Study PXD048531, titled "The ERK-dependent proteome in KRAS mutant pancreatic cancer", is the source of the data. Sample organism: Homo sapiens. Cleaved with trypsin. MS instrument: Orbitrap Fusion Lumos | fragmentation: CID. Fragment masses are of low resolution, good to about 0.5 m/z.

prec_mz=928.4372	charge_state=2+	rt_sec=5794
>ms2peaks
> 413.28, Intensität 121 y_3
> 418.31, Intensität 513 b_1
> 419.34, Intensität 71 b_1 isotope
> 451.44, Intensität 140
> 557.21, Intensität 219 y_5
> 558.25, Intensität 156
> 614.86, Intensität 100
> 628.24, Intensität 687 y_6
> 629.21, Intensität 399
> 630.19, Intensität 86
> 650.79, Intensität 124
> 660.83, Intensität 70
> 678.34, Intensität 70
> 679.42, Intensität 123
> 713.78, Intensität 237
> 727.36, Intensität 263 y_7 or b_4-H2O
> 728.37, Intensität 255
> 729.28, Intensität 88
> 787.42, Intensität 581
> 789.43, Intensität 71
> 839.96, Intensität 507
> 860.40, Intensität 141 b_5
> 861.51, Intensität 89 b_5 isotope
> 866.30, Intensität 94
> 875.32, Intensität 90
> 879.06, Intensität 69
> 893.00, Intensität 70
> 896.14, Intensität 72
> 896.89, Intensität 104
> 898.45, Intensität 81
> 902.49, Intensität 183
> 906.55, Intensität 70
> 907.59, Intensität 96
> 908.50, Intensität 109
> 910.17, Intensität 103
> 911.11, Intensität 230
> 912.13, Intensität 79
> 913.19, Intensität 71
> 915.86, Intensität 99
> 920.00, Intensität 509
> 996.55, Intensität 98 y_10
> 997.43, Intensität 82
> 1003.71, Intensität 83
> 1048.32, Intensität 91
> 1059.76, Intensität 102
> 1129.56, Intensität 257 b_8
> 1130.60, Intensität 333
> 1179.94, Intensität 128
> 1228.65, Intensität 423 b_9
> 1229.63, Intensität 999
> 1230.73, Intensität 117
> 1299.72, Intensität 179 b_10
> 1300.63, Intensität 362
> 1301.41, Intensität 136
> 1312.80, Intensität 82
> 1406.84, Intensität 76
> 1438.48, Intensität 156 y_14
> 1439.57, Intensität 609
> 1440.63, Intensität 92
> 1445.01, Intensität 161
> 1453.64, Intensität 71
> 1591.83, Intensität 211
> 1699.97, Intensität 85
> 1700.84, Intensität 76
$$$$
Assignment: (+304.21)-LPDDDPTAVAGSFSC(+57.02) (99%)
Modifications: a TMTpro tag on the N-terminus and carbamidomethylation on C15 | Elemental formula: C73[13C]7H123N17[15N]2O29S | Matched intensity: 26% | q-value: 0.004 | Source protein: Coatomer subunit gamma-2 (COPG2, Q9UBF2) | Location: 709-723 | Observed mass: 1854.860 Da | Peptide ends: one end was not made by the enzyme